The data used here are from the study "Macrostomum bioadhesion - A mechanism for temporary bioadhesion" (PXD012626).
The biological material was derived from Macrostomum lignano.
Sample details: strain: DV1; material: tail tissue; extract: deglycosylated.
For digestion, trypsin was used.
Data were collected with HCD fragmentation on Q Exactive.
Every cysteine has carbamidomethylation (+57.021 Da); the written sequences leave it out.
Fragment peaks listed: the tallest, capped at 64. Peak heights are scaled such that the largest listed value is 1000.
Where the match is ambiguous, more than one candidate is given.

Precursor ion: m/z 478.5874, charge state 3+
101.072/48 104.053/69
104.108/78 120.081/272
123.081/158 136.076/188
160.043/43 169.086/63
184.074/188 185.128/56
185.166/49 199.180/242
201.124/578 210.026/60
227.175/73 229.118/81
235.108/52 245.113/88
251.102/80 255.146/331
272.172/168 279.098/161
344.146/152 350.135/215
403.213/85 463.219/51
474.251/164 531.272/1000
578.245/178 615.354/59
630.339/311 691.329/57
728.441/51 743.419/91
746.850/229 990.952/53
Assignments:
y2 +PR 272.172
y3 +M 403.213
y4 +A 474.251
y5 +G 531.272
y6 +V 630.339
y7 +L 743.419
b2 +DL 229.118
b3 +D 344.146
b5 +YA 578.245
b6 +L 691.329
y2-NH3 255.146
a2 201.124
AL internal 185.128
LL-CO internal 199.180
LL internal 227.175
YA internal 235.108
DY-CO internal 251.102
DY internal 279.098
DYA internal 350.135
LDYA internal 463.219
M immonium 104.053
Y immonium 136.076
Interpretation: DLDYALLVGAMPR
Confidence in the match: 99%
Modified residues: none
Formula: C64H104N16O19S
Calculated monoisotopic mass: 1432.7384 Da
Error: +1.3 ppm
Intensity explained: 75%
Bond coverage: 9 of 12
Order not shown by the fragments: D1-L2, Y4-A5, P12-R13